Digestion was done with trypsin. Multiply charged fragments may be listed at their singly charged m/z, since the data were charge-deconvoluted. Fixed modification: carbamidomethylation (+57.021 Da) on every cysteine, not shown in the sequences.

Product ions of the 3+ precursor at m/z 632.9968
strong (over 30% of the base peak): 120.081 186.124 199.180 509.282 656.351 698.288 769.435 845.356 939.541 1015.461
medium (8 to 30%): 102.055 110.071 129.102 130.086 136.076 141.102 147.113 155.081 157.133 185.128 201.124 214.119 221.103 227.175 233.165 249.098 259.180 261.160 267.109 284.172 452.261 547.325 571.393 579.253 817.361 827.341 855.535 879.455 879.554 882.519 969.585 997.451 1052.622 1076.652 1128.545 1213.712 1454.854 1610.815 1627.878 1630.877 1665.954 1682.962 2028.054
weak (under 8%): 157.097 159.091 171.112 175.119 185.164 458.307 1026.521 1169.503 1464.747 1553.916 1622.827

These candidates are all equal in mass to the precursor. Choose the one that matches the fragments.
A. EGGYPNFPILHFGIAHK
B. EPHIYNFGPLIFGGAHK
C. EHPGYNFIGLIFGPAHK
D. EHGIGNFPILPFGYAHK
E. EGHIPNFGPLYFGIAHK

EHPGYNFIGLIFGPAHK, choice C. b and y ions matched in the spectrum: 2 for A, 3 for B, 15 for C, 4 for D and 2 for E.

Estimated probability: 99%
Identified fragments:
147.113: y(1)
284.172: y(2)
452.261: y(4)
509.282: y(5)
656.351: y(6)
769.435: y(7)
882.519: y(8)
939.541: y(9)
1052.622: y(10)
1630.877: y(15)
267.109: b(2)
698.288: b(6)
845.356: b(7)
1015.461: b(9)
1128.545: b(10)
129.102: y(1)-H2O
130.086: y(1)-NH3
249.098: b(2)-H2O
827.341: b(7)-H2O
997.451: b(9)-H2O
102.055: a(1)
817.361: a(7)
155.081: internal PG
171.112: internal IG
199.180: internal LI-CO
227.175: internal LI
233.165: internal FI-CO
261.160: internal FI
579.253: internal PGYNF
110.071: imm. H
120.081: imm. F
136.076: imm. Y